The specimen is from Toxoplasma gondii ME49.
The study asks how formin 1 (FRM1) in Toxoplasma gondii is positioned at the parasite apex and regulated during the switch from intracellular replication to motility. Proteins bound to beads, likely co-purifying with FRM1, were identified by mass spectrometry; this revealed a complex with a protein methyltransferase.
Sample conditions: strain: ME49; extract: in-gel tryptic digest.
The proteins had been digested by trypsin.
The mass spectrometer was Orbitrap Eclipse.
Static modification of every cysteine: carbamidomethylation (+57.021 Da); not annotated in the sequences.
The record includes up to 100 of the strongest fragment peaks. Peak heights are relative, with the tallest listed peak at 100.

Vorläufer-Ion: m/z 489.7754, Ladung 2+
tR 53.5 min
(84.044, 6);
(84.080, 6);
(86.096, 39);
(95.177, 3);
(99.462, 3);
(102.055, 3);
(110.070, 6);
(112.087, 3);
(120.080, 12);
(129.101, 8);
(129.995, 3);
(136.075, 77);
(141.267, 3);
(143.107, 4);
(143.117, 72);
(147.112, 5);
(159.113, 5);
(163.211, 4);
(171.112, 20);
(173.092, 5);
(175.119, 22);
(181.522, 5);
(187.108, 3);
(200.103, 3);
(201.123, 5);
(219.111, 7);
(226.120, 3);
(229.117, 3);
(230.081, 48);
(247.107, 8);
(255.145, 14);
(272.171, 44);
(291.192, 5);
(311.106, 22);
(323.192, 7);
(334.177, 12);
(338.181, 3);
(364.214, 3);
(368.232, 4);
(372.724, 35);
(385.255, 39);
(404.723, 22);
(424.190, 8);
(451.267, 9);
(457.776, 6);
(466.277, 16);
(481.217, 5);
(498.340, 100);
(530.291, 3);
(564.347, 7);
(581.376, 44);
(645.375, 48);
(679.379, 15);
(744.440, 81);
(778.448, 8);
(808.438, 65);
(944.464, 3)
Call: AVYM(ox)ILPR (almost certain)
Modified residues: oxidation on M4 | Calculated mass: 977.5368 Da | Cleavages seen: 6 of 7 | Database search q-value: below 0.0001 | Order not shown by the fragments: A1-V2
Annotation:
175.119 y1+
272.171 y2+
385.255 y3+
498.340 y4+
645.375 y5+
323.192 y5++
808.438 y6+
404.723 y6++
171.112 b2+
334.177 b3+
255.145 y2-NH3+
368.232 y3-NH3+
581.376 y5-CH4SO+
291.192 y5-CH4SO++
744.440 y6-CH4SO+
372.724 y6-CH4SO++
143.117 a2+
457.776 parent-CH4SO++
311.106 int(YM(ox))
424.190 int(YM(ox)I)
86.096 immonium L/I
112.087 immonium R-NH3
136.075 immonium Y
Further peaks fit a co-eluting peptide: EAVDILYR (2+, m/z 489.77): y2+ 338.181, y3+ 451.267, y4+ 564.347, y5+ 679.379, y6+ 778.448